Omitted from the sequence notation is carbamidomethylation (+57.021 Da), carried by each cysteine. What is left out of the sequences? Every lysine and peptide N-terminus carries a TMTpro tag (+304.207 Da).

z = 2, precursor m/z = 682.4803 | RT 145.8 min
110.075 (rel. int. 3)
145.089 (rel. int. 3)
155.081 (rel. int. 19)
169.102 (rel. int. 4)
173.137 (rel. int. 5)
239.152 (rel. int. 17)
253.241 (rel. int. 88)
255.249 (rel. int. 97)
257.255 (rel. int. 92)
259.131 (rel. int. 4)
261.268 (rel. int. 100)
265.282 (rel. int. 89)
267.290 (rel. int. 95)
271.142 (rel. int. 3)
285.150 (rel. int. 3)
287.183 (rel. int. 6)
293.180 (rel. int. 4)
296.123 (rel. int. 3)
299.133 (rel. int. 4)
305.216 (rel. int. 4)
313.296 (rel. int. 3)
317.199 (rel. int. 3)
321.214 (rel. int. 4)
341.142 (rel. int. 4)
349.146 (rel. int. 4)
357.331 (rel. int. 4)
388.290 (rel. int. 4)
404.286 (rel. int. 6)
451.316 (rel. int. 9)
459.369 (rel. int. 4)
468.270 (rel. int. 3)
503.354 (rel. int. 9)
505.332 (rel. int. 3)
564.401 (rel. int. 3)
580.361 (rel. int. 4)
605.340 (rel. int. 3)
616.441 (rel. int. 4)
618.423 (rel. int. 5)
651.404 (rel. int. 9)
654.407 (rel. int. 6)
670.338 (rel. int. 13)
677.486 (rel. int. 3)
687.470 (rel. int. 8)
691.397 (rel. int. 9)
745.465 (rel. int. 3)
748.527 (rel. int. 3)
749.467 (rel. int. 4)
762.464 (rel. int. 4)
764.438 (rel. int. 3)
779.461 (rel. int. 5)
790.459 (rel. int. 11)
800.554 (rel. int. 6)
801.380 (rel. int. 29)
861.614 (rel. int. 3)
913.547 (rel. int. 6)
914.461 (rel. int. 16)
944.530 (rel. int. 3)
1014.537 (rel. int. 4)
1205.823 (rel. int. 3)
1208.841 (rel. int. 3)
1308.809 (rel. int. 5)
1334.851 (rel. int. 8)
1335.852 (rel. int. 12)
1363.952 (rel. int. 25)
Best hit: VVLALLK (75%)
Fragment matches: 451.316: y1, 564.401: y2, 677.486: y3, 748.527: y4, 861.614: y5, 404.286: b1, 503.354: b2, 616.441: b3, 687.470: b4, 800.554: b5, 1363.952: precursor, 305.216: cleaved tag

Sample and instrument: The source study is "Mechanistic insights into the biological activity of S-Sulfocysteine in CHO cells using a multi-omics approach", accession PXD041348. Organism: Cricetulus griseus. Recorded for this sample: run type: fraction series; strain: CHO-K1 GS; material: cells; extract: tryptic peptides, high pH reversed-phase fraction; fraction: fraction 4. Proteins were digested with trypsin. The spectra were recorded on timsTOF Pro.